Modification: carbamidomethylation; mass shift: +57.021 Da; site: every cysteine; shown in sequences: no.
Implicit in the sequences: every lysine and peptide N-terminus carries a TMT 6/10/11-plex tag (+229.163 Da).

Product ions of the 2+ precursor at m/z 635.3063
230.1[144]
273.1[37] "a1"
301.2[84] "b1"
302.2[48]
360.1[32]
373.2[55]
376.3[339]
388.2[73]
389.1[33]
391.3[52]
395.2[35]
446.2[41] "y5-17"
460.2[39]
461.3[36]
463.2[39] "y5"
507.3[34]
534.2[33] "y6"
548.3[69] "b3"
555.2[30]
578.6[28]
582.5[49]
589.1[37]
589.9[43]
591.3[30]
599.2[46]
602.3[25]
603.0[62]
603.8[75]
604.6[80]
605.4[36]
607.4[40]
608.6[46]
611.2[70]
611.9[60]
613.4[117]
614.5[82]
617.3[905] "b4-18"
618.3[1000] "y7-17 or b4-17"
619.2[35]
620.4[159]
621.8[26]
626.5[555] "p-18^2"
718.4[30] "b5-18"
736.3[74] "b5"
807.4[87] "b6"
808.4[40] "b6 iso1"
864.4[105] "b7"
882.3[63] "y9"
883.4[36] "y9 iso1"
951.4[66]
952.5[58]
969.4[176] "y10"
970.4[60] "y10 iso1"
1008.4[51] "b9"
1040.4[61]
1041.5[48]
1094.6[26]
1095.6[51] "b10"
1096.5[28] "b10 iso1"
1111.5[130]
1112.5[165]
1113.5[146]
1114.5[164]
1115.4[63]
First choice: ASCSTAGSGSR (firm)
Mods: only the fixed ones | Matched intensity: 54% | Bonds covered: 8 of 10 | Neutral mass: 1268.598 Da

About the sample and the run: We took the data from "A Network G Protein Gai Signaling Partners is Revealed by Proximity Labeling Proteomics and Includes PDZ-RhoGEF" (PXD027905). The sample was obtained from Homo sapiens. Cleaved with trypsin. Measured on Orbitrap Fusion (CID). Fragment m/z values are accurate only to about 0.5.